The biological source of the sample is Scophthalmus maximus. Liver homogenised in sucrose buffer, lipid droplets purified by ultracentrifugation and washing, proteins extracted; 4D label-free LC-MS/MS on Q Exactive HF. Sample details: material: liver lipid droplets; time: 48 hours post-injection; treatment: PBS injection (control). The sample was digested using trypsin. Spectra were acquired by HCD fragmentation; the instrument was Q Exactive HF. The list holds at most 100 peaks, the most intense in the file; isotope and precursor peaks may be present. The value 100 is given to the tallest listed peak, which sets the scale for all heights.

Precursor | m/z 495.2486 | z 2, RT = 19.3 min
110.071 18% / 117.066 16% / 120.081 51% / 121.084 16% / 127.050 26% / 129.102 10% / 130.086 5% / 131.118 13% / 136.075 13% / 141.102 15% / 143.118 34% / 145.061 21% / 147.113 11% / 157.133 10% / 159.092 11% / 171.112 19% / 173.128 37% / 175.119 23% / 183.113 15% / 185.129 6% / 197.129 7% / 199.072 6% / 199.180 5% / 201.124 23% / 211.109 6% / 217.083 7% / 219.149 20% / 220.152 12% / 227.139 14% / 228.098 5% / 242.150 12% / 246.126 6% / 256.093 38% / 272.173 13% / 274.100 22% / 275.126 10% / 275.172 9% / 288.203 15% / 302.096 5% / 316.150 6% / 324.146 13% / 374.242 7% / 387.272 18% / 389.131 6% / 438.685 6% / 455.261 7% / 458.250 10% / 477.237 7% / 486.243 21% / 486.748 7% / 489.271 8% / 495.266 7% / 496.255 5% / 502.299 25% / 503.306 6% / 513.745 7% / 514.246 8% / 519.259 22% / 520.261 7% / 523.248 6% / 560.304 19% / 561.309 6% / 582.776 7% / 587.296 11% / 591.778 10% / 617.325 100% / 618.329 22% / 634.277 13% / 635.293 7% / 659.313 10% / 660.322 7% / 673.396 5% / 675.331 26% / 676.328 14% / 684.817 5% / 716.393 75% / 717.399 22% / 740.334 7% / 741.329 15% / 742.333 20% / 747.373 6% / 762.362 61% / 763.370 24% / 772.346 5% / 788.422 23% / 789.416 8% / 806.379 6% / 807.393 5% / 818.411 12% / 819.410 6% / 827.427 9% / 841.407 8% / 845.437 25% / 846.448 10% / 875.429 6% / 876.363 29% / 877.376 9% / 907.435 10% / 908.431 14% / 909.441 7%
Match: GSEVDDVLR
Reliability: 99%
Theoretical neutral mass: 988.4825 Da | Precursor error: +0.1 ppm | Backbone bonds with an ion: 7 of 8 | Neutral mass: 988.483 Da | Residues whose order the peaks leave open: G1-S2
Annotated peaks:
mz,ion
117.066,a2
127.050,b2-H2O
145.061,b2
175.119,y1
256.093,b3-H2O
274.100,b3
288.203,y2
316.150,internal-SEV
387.272,y3
486.243,prec-H2O^2
486.748,prec-H2O^2 M+1
502.299,y4
503.306,y4 M+1
617.325,y5
618.329,y5 M+1
716.393,y6
717.399,y6 M+1
827.427,y7-H2O
845.437,y7
846.448,y7 M+1